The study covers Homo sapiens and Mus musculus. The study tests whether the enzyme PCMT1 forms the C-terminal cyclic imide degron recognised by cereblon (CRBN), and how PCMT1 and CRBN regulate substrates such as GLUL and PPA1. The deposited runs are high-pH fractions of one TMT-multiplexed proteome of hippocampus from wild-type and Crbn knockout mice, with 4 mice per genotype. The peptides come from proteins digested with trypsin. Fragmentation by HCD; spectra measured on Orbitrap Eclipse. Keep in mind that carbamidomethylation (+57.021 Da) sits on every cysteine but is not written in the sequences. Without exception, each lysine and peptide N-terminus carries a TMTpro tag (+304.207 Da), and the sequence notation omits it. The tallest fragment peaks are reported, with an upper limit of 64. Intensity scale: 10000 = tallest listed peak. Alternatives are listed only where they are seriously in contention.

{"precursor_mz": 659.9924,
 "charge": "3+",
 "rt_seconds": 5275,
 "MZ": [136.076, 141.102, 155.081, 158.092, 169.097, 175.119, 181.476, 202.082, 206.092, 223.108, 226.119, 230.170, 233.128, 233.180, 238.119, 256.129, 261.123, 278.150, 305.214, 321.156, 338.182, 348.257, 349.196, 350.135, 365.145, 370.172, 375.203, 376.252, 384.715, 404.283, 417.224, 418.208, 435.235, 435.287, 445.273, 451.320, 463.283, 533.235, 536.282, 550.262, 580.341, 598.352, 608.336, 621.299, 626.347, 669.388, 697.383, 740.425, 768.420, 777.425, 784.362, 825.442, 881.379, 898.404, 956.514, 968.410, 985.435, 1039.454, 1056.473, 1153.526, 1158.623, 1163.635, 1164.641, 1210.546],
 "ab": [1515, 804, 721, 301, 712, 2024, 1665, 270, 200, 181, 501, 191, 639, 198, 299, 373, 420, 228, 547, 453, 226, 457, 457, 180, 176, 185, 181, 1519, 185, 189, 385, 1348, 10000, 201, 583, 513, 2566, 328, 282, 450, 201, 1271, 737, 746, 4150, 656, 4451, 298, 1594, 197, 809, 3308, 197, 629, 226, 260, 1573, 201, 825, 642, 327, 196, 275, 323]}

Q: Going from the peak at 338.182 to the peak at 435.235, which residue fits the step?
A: For a gap of 97.053, the match is proline (P), with residue mass 97.053.

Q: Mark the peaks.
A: {"175.12": "y1", "338.18": "y2", "435.24": "y3", "550.26": "y4", "621.30": "y5", "784.36": "y6", "898.40": "y7", "985.44": "y8", "1056.47": "y9", "1153.53": "y10", "1210.55": "y11", "376.25": "b1", "463.28": "b2", "626.35": "b3", "697.38": "b4", "768.42": "b5", "825.44": "b6", "158.09": "y1-17", "321.16": "y2-17", "417.22": "y3-18", "418.21": "y3-17", "533.24": "y4-17", "881.38": "y7-17", "968.41": "y8-17", "1039.45": "y9-17", "445.27": "b2-18", "608.34": "b3-18", "348.26": "a1", "435.29": "a2", "598.35": "a3", "669.39": "a4", "740.43": "a5", "141.10": "internal-PA-28", "155.08": "internal-GP", "169.10": "internal-PA", "202.08": "internal-SN", "226.12": "internal-AGP", "233.13": "internal-PY-28", "238.12": "internal-PAS-18", "256.13": "internal-PAS", "261.12": "internal-PY", "350.14": "internal-YAD", "365.15": "internal-SNY", "370.17": "internal-PASN", "136.08": "imm Y", "305.21": "tag ion"}

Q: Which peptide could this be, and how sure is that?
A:
* ASYAAGPASNYADPYR, probability 99%

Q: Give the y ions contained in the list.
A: y1, y2, y3, y4, y5, y6, y7, y8, y9, y10 and y11.

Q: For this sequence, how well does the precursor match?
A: The m/z calculates to 659.9924, so the error is 0.0 ppm.

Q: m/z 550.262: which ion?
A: m/z 550.262 is due to y4, that is, the last 4 residues (DPYR), charge 1+.

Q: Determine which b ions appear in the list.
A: b1, b2, b3, b4, b5 and b6.